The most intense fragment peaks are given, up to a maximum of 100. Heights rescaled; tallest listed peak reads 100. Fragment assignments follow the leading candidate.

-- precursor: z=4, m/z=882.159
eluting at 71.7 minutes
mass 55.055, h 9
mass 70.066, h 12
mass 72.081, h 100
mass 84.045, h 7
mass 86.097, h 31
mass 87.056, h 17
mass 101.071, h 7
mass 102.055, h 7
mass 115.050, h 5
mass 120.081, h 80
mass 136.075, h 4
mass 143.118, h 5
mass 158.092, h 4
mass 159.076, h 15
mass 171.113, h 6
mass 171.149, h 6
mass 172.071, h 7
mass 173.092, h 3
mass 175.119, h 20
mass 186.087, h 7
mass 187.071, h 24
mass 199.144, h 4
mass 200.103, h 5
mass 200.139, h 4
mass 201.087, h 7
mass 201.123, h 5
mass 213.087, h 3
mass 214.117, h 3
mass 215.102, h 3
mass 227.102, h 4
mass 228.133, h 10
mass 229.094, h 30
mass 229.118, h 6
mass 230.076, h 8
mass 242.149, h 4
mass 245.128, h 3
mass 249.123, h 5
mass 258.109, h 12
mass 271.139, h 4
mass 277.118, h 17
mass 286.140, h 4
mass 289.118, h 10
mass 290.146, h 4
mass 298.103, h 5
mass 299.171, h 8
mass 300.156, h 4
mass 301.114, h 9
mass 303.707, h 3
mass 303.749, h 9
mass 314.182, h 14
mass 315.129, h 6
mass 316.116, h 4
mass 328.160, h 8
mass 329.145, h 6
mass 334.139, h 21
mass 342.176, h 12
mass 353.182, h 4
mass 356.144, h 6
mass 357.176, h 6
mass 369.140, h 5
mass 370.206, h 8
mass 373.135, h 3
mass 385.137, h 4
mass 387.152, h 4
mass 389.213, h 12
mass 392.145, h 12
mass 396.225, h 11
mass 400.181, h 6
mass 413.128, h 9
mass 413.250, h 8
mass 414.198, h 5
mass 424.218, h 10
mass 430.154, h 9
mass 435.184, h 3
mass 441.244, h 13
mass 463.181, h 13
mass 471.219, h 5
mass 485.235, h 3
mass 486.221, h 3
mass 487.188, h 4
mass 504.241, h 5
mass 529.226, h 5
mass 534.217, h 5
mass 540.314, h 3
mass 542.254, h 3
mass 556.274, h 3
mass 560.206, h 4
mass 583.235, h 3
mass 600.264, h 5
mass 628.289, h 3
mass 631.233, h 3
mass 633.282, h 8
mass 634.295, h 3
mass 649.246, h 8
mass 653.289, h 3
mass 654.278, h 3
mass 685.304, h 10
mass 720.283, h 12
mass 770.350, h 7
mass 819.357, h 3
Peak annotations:
175.119	y1 +R
290.146	y2 +D
389.213	y3 +V
504.241	y4 +D
633.282	y5 +E
770.350	y6 +H
685.304	y11^2+
187.071	b2 +DA
334.139	b3 +F
463.181	b4 +E
649.246	b6 +DA
720.283	b7 +A
819.357	b8 +V
158.092	y1-17
560.206	b5-18
631.233	b6-18
159.076	a2
435.184	a4
115.050	int(GG)
143.118	int(AV-28)
171.113	int(AV)
171.149	int(VV-28)
172.071	int(GN)
173.092	int(AE-28)
186.087	int(NA)
199.144	int(VV)
200.103	int(QA)
200.139	int(VQ-28)
201.087	int(AE)
201.123	int(EV-28)
214.117	int(VGG)
215.102	int(VD)
227.102	int(PE)
228.133	int(VQ)
229.094	int(GGN)
229.118	int(EV)
230.076	int(DN)
242.149	int(AAV)
249.123	int(FE-28)
258.109	int(DAA)
271.139	int(QAA)
277.118	int(FE)
286.140	int(AVD)
298.103	int(EDA-18)
299.171	int(AVQ)
300.156	int(AEV)
301.114	int(DNA)
315.129	int(NAE)
316.116	int(EDA)
328.160	int(VGGN)
329.145	int(VDN)
342.176	int(GGNL)
356.144	int(PEE)
357.176	int(DAAV)
370.206	int(AAVQ)
387.152	int(EDAA)
392.145	int(FED)
400.181	int(AVDN)
414.198	int(NAEV)
430.154	int(DNAE)
487.188	int(PEEM)
70.066	P immonium
72.081	V immonium
84.045	E-18 immonium
86.097	L/I immonium
87.056	N immonium
101.071	Q immonium
102.055	E immonium
120.081	F immonium
Peptide call: DAFEDAAVQAAVDNAEVVGGNLPEEMIHEDVDR (90%)
Modified residues: none | Molecular formula: C148H229N41O57S | Bond coverage: 13 of 32 | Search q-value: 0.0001 | Protein match: Trigger factor (tig, A0A3F3GZ32) | Position in protein: 287-319 | Protein's organism: Fructobacillus tropaeoli | Precursor neutral mass: 3524.607 Da

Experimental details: Sample source (organism): Fructobacillus tropaeoli. Conditions of this sample: strain: CRL 2034; material: cell-free extract; medium: MRSf; time: 24 h growth; extract: size-exclusion chromatography selenium peak fraction, trypsin digest. Proteins were digested with trypsin. Instrument used: Q Exactive HF. Fragmentation used: HCD.